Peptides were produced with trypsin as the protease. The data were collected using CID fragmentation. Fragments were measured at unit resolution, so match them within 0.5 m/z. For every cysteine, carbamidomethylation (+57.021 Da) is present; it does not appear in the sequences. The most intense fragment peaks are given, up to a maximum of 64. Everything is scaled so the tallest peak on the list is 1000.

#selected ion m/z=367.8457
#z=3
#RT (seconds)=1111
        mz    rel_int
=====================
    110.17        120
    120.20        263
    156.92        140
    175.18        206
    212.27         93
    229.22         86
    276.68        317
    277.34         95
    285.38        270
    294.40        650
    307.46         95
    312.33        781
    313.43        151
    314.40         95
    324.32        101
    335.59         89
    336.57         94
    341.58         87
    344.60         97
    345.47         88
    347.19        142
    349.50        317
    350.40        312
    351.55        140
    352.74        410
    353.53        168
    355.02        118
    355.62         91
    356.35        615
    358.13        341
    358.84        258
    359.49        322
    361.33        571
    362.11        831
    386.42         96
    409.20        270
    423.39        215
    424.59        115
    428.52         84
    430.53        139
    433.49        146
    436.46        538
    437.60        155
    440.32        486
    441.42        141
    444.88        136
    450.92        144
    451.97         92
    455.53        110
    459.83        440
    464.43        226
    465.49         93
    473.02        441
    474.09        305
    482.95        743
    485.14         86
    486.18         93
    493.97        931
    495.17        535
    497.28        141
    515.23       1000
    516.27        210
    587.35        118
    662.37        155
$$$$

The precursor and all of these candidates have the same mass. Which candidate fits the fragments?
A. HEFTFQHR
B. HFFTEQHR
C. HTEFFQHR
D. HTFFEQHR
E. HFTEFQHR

Answer: E
b and y ions matched: 11 for A, 10 for B, 11 for C, 11 for D and 14 for E.

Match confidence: 0.99
Matched peaks: Imm-H (110.17), Imm-F (120.20), y1 (175.18), y4++ (294.40), y2 (312.33), y5++ (358.84), precursor-H2O+++ (362.11), b3 (386.42), y6++ (409.20), y3 (440.32), y3 isotope (441.42), b7++ (464.43), y7++ (482.95), b4 (515.23), b4 isotope (516.27), y4 (587.35), b5 (662.37)